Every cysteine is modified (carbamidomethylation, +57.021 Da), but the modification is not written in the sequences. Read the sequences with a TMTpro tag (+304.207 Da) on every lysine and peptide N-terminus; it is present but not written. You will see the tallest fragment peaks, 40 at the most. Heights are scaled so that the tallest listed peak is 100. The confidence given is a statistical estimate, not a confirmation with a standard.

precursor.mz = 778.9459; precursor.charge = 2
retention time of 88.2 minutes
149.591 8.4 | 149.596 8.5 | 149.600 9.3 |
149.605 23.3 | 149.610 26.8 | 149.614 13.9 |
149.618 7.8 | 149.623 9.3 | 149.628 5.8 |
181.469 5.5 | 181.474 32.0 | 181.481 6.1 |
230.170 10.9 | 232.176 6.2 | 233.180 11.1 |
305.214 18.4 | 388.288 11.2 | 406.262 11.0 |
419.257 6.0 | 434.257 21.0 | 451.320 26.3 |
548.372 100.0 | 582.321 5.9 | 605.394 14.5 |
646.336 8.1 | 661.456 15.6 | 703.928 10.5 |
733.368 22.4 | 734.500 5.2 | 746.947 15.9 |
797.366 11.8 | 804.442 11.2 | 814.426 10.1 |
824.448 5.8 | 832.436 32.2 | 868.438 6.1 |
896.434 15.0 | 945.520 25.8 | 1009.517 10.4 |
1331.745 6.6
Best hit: EM[Oxidation]ESVIPK
Reliability: confident, 99%
Mods: oxidation on M2 | Formula: C56[13C]14H119N11[15N]4O21S | Calculated monoisotopic mass: 1555.8777 Da | Backbone bonds with an ion: 5 of 7 | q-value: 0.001 | Organism: Mus musculus | Precursor neutral mass: 1555.877 Da
What each peak is:
305.214: intact tag
406.262: a1
434.257: b1
451.320: y1
548.372: y2
646.336: b3-CH4SO
661.456: y3
733.368: b4-CH4SO
746.947: p-CH4SO^2+
797.366: b4
832.436: b5-CH4SO
868.438: a5
896.434: b5
945.520: b6-CH4SO
1009.517: b6

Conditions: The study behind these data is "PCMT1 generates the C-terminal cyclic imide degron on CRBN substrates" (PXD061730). Species listed for the study: Homo sapiens and Mus musculus. Conditions of this sample: run type: fraction series; material: hippocampus; tmt channels: wild type and Crbn knockout mice (4 each); fraction: 4. Protease: trypsin. Instrument: Orbitrap Eclipse, HCD.